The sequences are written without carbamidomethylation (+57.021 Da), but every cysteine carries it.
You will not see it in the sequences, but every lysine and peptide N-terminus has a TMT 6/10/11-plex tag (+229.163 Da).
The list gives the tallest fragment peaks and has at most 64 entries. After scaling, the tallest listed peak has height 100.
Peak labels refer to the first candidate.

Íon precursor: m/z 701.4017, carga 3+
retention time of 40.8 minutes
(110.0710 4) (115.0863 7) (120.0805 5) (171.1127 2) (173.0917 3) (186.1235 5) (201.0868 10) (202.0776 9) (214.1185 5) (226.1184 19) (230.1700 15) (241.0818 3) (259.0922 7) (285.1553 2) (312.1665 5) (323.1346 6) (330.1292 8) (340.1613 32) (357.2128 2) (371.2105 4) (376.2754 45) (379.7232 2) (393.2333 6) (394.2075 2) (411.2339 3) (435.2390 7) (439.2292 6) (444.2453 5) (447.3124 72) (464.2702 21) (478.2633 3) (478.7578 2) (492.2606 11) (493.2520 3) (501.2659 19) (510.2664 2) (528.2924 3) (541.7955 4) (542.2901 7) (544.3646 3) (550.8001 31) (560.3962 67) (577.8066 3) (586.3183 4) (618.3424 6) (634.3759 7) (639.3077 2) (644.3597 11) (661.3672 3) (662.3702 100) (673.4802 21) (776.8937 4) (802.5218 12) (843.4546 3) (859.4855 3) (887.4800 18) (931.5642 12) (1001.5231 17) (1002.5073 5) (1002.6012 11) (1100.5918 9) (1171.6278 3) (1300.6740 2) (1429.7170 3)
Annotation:
376.28 → y1+
447.31 → y2+
560.40 → y3+
673.48 → y4+
802.52 → y5+
931.56 → y6+
1002.60 → y7+
393.23 → b1+
464.27 → b2+
662.37 → b4+
887.48 → b6+
1001.52 → b7+
1100.59 → b8+
1171.63 → b9+
1300.67 → b10+
1429.72 → b11+
644.36 → b4-H2O+
634.38 → a4+
859.49 → a6+
171.11 → internal VA
173.09 → internal AE-CO
186.12 → internal NV-CO
201.09 → internal AE
214.12 → internal NV
226.12 → internal PQ
241.08 → internal EE-H2O
259.09 → internal EE
285.16 → internal NVA
330.13 → internal AEE
340.16 → internal PQN
439.23 → internal PQNV
510.27 → internal PQNVA
639.31 → internal PQNVAE
230.17 → whole tag
Putative peptide: YAPTPQNVAEEIIAK
Confidence in the match: 0.99
Mods: only the fixed ones
Theoretical neutral mass: 2101.1825 Da
Explained intensity: 76%
Backbone bonds with an ion: 12 of 14
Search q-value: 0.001

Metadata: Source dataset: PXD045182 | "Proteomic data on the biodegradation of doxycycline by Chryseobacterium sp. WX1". This one is from Chryseobacterium sp. P567. Digestion protease: trypsin. Setup: Orbitrap Exploris 480, HCD.